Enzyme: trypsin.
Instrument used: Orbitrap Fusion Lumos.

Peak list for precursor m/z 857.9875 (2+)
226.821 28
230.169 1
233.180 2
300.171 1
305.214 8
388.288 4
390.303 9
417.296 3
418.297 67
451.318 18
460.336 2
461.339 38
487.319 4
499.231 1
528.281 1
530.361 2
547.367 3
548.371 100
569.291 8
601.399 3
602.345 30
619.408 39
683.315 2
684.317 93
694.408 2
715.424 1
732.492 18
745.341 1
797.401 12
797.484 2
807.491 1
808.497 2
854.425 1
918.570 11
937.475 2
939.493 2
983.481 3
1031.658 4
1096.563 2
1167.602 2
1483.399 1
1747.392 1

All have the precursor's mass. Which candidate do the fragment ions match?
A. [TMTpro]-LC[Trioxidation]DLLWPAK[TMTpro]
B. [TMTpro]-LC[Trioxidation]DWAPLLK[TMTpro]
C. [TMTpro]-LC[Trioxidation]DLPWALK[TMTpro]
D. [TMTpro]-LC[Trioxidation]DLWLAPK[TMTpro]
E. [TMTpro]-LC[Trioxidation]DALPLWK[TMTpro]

Option D.

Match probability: 90%
Interpreted peaks:
- 548.371: y2
- 684.317: b3
- 418.297: b1
- 619.408: y3
- 451.318: y1
- 732.492: y4
- 797.401: b4
- 918.570: y5
- 390.303: a1
- 569.291: b2
- 305.214: cleaved tag
- 1031.658: y6
- 983.481: b5
- 601.399: y3-H2O
- 1096.563: b6
- 530.361: y2-H2O
- 1167.602: b7
- 300.171: internal LW
- 528.281: internal DLWL